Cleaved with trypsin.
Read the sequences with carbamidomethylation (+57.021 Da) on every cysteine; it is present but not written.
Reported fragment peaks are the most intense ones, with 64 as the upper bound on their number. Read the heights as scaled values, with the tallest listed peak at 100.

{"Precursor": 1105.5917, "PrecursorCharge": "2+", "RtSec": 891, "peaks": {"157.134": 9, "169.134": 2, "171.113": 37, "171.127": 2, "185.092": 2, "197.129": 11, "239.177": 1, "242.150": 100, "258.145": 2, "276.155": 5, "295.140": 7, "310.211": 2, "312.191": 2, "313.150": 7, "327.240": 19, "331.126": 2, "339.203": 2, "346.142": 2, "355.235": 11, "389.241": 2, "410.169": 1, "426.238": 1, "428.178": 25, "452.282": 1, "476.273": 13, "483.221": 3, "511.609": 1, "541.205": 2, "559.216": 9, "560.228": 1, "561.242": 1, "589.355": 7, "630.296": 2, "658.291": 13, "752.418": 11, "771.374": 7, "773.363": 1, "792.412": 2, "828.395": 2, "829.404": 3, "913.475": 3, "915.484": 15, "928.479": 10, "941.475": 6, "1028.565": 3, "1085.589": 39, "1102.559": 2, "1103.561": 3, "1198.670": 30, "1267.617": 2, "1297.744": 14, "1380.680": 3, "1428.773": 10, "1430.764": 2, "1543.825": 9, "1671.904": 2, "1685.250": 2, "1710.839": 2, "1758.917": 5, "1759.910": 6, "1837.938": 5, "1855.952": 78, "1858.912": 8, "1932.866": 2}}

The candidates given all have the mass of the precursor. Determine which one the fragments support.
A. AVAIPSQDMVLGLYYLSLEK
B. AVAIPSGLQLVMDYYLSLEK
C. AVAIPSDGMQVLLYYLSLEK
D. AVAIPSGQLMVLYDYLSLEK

It's A: AVAIPSQDMVLGLYYLSLEK. b and y ions matched in the spectrum: 19 for A, 13 for B, 14 for C and 12 for D.

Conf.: secure, 99%
Explained peaks: b2 at 171.11; internal PS at 185.09; b3 at 242.15; y2-H2O at 258.15; y2 at 276.16; internal PSQ-H2O at 295.14; internal PSQ at 313.15; a4 at 327.24; internal SQD at 331.13; internal DMV at 346.14; b4 at 355.24; y3 at 389.24; internal IPSQ at 426.24; internal PSQD at 428.18; b5 at 452.28; y4 at 476.27; internal PSQDM at 559.22; y5 at 589.36; internal PSQDMV at 658.29; y6 at 752.42; y7 at 915.48; y16 2+ at 928.48; y8 at 1028.57; y9 at 1085.59; y10 at 1198.67; y11 at 1297.74; y12 at 1428.77; y13 at 1543.83; y15 at 1758.92; y15 M+1 at 1759.91; y16-H2O at 1837.94; y16 at 1855.95